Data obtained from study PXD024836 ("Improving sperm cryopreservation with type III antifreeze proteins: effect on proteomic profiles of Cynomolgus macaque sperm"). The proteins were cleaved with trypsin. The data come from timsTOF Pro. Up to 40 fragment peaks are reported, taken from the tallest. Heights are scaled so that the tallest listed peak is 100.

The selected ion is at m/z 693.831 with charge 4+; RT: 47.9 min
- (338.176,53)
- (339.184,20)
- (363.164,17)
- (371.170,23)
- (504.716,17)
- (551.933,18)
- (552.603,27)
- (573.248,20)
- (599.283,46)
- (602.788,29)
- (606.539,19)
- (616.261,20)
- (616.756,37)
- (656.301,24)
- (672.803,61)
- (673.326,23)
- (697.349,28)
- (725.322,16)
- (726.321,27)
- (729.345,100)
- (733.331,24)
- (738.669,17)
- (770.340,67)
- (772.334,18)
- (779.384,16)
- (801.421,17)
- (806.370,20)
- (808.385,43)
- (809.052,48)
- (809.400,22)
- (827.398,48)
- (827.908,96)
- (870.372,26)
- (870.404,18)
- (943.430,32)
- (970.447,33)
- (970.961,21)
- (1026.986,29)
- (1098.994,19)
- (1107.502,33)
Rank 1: YSVPLC[+57.0215]IDGNPVLLSHHNVM[+15.9949]GDYR
P(correct): 0.90
Modified residues: carbamidomethylation on C6 and oxidation on M20; Formula: C121H186N34O37S2; Bonds covered: 10 of 23; Neutral mass: 2771.295 Da
Assigned peaks:
y(2): 338.18
internal PLC[+57.0215]: 371.17
y(14)³⁺: 551.93
internal PLC[+57.0215]ID: 599.28
y(21)⁴⁺: 606.54
y(10)²⁺: 616.26
internal PLC[+57.0215]IDG: 656.30
y(11)²⁺: 672.80
y(12)-CH4SO²⁺: 697.35
y(12)²⁺: 729.35
y(7)-CH4SO: 806.37
y(21)³⁺: 808.39
y(14)²⁺: 827.40
y(7): 870.37
y(23)³⁺: 870.40
y(8)-CH4SO: 943.43
y(17)²⁺: 970.45
y(18)²⁺: 1026.99